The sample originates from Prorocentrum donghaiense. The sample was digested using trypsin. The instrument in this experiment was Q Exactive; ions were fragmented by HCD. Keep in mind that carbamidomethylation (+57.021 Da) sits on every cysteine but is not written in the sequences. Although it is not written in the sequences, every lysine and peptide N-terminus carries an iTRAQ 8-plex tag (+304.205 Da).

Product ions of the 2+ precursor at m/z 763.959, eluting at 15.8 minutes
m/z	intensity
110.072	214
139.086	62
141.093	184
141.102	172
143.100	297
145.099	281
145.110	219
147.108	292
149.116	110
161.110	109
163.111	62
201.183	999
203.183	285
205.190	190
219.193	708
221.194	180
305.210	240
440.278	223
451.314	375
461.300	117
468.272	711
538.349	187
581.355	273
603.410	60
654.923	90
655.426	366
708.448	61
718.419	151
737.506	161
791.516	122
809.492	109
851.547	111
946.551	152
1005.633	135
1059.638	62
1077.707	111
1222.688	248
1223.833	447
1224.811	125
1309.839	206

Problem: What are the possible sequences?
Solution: YIHTAVSK (confidence 0.99)

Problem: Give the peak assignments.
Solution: 110.072: imm. H | 305.210: intact tag | 440.278: a1 | 451.314: y1 | 468.272: b1 | 538.349: y2 | 581.355: b2 | 708.448: y4 | 718.419: b3 | 809.492: y5 | 946.551: y6 | 1059.638: y7

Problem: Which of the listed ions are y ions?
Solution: y1, y2, y4, y5, y6 and y7.

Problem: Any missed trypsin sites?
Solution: Zero.

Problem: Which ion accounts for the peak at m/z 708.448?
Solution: m/z 708.448 represents y4, namely the last 4 residues (AVSK), charge 1+.